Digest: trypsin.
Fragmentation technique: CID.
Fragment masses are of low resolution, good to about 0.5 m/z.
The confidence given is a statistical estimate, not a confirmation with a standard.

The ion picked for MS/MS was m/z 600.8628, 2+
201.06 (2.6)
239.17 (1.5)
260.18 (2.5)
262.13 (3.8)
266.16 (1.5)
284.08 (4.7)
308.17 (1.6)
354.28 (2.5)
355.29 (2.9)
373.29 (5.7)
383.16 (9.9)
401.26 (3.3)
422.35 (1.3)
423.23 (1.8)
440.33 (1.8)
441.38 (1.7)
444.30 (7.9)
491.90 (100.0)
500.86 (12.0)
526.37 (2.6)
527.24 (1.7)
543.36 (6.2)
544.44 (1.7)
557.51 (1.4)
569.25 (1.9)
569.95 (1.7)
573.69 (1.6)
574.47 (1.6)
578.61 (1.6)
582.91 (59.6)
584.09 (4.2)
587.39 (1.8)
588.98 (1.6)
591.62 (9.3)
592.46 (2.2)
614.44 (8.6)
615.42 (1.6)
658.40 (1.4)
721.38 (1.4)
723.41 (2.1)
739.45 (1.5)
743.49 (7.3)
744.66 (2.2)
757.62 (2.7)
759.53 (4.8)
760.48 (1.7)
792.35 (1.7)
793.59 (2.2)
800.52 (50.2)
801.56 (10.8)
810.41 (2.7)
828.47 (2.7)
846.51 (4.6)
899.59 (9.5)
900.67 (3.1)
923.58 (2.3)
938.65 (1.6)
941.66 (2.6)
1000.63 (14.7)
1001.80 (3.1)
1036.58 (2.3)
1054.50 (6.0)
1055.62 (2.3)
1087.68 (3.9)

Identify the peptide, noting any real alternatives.
ISTVGEAVALIK (99%)

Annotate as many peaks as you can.
b2	201.06
y2	260.18
b3-H2O	284.08
y3-H2O	355.29
b4-H2O	383.16
b4	401.26
y4	444.30
y10-H2O++	491.90
y10++	500.86
y5-NH3	526.37
y5	543.36
y5 13C	544.44
precursor-H2O++	591.62
y6	614.44
y6 13C	615.42
b7	658.40
y7	743.49
y7 13C	744.66
y8	800.52
y8 13C	801.56
b9-H2O	810.41
b9	828.47
y9	899.59
y9 13C	900.67
b10-H2O	923.58
b10	941.66
y10	1000.63
y10 13C	1001.80
b11-H2O	1036.58
b11	1054.50
b11 13C	1055.62
y11	1087.68

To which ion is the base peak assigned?
The ion at m/z 491.90 is y10-H2O++, corresponding to the last 10 residues (TVGEAVALIK), charge 2+ after loss of water.

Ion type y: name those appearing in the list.
y2, y4, y5, y6, y7, y8, y9, y10 and y11.

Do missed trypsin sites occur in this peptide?
No, none.

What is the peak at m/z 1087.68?
It is y11 at m/z 1087.68: the last 11 residues (STVGEAVALIK), charge 1+.